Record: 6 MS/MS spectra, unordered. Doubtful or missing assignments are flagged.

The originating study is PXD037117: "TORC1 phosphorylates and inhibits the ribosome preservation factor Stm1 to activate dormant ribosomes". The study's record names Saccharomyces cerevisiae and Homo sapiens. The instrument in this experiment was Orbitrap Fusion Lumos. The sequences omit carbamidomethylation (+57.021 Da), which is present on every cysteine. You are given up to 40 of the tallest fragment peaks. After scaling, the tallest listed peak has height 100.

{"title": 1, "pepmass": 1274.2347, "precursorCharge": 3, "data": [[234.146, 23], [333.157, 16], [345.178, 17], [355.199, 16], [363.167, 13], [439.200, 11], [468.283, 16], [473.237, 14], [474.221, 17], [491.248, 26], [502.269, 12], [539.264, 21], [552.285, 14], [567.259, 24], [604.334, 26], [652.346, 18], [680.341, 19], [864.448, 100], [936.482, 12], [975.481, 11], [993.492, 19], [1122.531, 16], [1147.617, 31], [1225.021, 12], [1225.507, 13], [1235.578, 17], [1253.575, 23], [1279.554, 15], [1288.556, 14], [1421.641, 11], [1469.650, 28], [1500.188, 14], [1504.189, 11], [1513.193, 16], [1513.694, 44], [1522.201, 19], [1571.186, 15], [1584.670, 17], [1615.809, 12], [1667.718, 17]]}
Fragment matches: y2+ 234.146, y4+ 491.248, y5+ 604.334, y7+ 864.448, y8+ 993.492, y9+ 1122.531, y10+ 1253.575, y12+ 1469.650, y13+ 1584.670, y26++ 1571.186, b3+ 363.167, b5+ 567.259, b6+ 680.341, b10+ 1147.617, b14+ 1615.809, y3-H2O+ 345.178, y4-H2O+ 473.237, y4-NH3+ 474.221, y8-H2O+ 975.481, y14-H2O+ 1667.718, y22-H3PO4++ 1288.556, y26-H3PO4++ 1522.201, a5+ 539.264, a6+ 652.346, QGF internal 333.157, PEK internal 355.199, LPEK internal 468.283, PYLQ internal 502.269
Proposed sequence: YAQGFLPEKLPQQDHTT[Phospho]TTDSEMEEPYLQESK
Probability correct: 0.25
Competing matches: YAQGFLPEKLPQQDHT[Phospho]TTTDSEMEEPYLQESK (0.25); YAQGFLPEKLPQQDHTTTT[Phospho]DSEMEEPYLQESK (0.20); YAQGFLPEKLPQQDHTTT[Phospho]TDSEMEEPYLQESK (0.15)
These differ only in where the modification sits.

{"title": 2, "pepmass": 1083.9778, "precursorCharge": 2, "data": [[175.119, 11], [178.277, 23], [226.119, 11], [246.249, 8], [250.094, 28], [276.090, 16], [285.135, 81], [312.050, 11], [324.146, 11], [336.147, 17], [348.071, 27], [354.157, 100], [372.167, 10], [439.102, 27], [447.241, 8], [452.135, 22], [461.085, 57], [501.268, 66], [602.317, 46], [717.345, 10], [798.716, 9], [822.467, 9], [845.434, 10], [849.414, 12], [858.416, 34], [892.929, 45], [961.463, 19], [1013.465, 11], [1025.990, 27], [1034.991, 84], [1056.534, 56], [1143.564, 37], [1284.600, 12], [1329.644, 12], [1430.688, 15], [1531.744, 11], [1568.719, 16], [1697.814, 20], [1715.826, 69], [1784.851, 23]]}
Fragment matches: y4+ 501.268, y5+ 602.317, y6+ 717.345, y7+ 845.434, y9+ 1056.534, y10+ 1143.564, y11+ 1329.644, y12+ 1430.688, y13+ 1531.744, y15+ 1715.826, y15++ 858.416, b2+ 285.135, b3+ 452.135, y15-H2O+ 1697.814, y15-H2O++ 849.414, y16-H3PO4+ 1784.851, y16-H3PO4++ 892.929, y17-H3PO4++ 961.463, b3-H3PO4+ 354.157, b14-H3PO4+ 1568.719, precursor-H3PO4++ 1034.991, PQ internal 226.119
Proposed sequence: FHS[Phospho]PSTTWSPNKDTPQEK
Probability correct: 0.99
Competing matches: n/a

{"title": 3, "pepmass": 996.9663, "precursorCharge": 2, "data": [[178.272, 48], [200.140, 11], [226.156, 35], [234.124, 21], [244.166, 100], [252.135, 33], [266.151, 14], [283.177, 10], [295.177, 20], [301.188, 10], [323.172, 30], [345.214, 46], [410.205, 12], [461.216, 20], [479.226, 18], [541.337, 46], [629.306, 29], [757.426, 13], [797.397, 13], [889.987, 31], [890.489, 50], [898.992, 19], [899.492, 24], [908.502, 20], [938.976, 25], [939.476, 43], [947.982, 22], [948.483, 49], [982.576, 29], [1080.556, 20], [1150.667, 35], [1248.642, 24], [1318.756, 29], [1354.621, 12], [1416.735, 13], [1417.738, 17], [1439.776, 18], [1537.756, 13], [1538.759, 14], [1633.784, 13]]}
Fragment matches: y2+ 244.166, y3+ 345.214, y5+ 541.337, y9+ 1080.556, y11+ 1248.642, y13+ 1416.735, b3+ 252.135, b4+ 323.172, b5+ 410.205, y2-H2O+ 226.156, y7-H3PO4+ 757.426, y9-H3PO4+ 982.576, y11-H3PO4+ 1150.667, y13-H3PO4+ 1318.756, b3-H2O+ 234.124, b6-H3PO4+ 479.226, b14-H3PO4+ 1354.621, a4+ 295.177, precursor-H3PO4++ 947.982, PPA internal 266.151, precursor-H3PO4++ M+1 948.483, y13+ M+1 1417.738
Proposed sequence: GPPASS[Phospho]PAPAPKFS[Phospho]PVTPK
Probability correct: 0.95
Competing matches: n/a

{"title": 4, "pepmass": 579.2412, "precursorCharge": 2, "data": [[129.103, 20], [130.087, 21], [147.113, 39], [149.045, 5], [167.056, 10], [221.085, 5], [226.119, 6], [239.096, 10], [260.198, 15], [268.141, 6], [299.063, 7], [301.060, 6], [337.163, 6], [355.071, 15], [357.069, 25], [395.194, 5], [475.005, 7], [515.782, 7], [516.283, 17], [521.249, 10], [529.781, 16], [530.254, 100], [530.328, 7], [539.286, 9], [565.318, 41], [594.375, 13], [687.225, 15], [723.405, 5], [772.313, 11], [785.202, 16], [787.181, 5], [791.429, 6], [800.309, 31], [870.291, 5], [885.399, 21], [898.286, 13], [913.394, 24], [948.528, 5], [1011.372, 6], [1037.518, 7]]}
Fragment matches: no ion series assigned
Proposed sequence: unassigned

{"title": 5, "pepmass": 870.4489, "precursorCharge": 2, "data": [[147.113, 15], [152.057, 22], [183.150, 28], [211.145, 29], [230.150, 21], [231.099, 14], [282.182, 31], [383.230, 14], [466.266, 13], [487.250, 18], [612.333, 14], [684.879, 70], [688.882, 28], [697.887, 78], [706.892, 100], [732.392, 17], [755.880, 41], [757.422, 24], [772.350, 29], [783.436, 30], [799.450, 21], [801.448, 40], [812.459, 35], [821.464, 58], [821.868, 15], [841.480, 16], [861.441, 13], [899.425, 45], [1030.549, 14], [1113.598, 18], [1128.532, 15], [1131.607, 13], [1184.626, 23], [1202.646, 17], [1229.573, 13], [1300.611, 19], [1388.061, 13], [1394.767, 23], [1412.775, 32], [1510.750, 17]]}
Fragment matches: no ion series assigned
Proposed sequence: not identified

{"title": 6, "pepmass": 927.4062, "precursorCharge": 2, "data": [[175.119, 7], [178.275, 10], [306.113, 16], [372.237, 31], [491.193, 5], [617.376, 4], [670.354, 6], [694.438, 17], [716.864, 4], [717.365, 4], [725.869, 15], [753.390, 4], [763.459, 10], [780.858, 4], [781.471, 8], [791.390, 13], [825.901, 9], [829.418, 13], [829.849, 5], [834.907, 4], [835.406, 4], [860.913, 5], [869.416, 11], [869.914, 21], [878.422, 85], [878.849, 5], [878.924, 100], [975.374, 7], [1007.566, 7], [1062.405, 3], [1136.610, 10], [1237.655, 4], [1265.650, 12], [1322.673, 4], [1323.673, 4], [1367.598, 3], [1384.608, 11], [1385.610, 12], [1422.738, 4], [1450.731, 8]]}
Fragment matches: b3+ 372.237, b6+ 694.438, b7+ 781.471, b9+ 1007.566, b10+ 1136.610, b11+ 1265.650, b12+ 1322.673, b13+ 1450.731, b13++ 725.869, b14++ 791.390, y3-H3PO4+ 306.113, y5-H3PO4+ 491.193, y9-H3PO4+ 975.374, y10-H3PO4+ 1062.405, y13-H3PO4+ 1384.608, y15-H3PO4++ 834.907, b7-H2O+ 763.459, b13-H2O++ 716.864, b15-H3PO4++ 825.901, a11+ 1237.655, a13+ 1422.738, precursor-H3PO4++ 878.422, b13-H2O++ M+1 717.365, y15-H3PO4++ M+1 835.406, precursor-H3PO4++ M+1 878.924, b12+ M+1 1323.673, y13-H3PO4+ M+1 1385.610
Proposed sequence: SKRPPKSPEEEGQMS[Phospho]S
Probability correct: 0.90
Competing matches: SKRPPKSPEEEGQMSS[Phospho] (0.05)
These differ only in where the modification sits.